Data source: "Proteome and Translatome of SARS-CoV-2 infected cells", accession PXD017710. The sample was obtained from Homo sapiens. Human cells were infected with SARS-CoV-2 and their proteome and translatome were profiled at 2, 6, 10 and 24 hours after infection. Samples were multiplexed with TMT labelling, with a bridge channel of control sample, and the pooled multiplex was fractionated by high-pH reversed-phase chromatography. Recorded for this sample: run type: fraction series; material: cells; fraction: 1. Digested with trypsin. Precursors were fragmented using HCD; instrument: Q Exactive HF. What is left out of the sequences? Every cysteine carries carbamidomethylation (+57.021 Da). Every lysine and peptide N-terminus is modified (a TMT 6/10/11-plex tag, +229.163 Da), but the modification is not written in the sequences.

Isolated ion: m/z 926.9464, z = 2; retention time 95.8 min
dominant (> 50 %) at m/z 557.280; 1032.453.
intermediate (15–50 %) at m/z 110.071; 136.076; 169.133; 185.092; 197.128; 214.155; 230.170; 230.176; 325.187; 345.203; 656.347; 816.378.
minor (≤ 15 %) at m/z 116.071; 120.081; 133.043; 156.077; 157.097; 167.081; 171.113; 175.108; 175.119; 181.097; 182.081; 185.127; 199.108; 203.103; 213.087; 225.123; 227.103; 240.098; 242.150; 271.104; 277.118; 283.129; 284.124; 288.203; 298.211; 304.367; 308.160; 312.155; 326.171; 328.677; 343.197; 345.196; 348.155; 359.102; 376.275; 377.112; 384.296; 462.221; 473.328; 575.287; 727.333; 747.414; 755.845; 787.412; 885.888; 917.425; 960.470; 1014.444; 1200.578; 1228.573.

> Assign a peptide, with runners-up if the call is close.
{"DPDVCTDPVQLTTY": "very strong, 99%"}

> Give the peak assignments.
| m/z | ion |
|---|---|
| 133.043 | imm(C(cam)) |
| 136.076 | imm(Y) |
| 182.081 | y1 |
| 230.170 | whole tag |
| 283.129 | y2 |
| 312.155 | internal PDV |
| 325.187 | internal PVQ |
| 343.197 | internal QLT |
| 345.196 | b1 |
| 359.102 | internal CTD-H2O |
| 377.112 | internal CTD |
| 557.280 | b3 |
| 656.347 | b4 |
| 816.378 | b5 |
| 917.425 | b6 |
| 1014.444 | b7-H2O |
| 1032.453 | b7 |
| 1200.578 | a9 |
| 1228.573 | b9 |

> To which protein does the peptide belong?
Large ribosomal subunit protein mL54 (MRPL54, Q6P161), residues 58 to 71.

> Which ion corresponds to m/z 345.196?
mz=345.196; ion=b1; description=the first residue (D), charge 1+